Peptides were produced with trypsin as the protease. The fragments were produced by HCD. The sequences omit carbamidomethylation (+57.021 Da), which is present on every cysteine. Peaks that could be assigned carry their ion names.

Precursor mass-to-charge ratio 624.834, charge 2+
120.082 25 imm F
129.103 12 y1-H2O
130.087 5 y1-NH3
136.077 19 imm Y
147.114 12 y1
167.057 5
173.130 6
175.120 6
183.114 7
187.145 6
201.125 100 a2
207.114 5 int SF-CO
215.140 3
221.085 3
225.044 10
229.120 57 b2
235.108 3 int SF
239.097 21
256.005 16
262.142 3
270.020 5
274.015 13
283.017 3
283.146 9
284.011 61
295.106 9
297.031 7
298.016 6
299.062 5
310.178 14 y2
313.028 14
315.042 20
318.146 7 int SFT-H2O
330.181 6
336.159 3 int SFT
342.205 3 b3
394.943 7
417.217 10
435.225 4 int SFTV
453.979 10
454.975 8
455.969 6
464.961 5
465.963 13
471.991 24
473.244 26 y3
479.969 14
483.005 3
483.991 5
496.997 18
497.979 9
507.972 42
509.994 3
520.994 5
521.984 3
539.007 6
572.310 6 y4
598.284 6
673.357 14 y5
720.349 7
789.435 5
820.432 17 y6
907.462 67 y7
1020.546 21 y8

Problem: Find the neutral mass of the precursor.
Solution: From (m/z − 1.00728) × 2 we get 1247.653 Da.

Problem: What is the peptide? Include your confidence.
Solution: DLISFTVYYK (prob. 99%)